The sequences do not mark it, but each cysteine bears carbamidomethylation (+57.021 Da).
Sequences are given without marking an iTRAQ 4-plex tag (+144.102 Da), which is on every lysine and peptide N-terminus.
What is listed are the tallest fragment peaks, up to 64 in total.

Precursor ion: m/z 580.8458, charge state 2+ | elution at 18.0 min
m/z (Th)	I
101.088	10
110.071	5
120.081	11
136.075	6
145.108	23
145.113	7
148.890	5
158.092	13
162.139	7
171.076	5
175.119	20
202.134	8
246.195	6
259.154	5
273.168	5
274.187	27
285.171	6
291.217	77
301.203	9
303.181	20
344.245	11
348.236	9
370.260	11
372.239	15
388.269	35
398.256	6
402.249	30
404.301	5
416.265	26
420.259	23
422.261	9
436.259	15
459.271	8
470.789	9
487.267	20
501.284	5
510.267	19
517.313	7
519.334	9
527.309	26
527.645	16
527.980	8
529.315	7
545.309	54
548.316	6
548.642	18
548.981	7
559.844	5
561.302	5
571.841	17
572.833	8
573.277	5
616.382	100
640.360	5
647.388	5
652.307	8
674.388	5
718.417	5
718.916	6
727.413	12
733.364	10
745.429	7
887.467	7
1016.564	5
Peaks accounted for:
y1 291.217
y2 420.259
y3 519.334
y4 616.382
y5 745.429
b1 202.134
b2 303.181
b3 416.265
b4 545.309
y1-NH3 274.187
y2-H2O 402.249
y5-H2O 727.413
b2-H2O 285.171
b3-H2O 398.256
a3 388.269
a4 517.313
precursor-H2O^2 571.841
What it could be: {"GTLEPVEK": "99%"}
Elemental formula: C46[13C]6H89N11[15N]2O16; Calculated monoisotopic mass: 1159.6692 Da; Explained intensity: 51%; Bonds covered: 7 of 7; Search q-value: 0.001; Stretches of unproven order: none

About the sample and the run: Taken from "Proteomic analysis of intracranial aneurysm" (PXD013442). Sample source (organism): Homo sapiens. Sample details: material: brain vessel tissue; groups in itraq mix: control and three intracranial aneurysm subgroups (pooled). Protein cleavage by trypsin. Acquisition details: instrument LTQ Orbitrap, fragmentation HCD.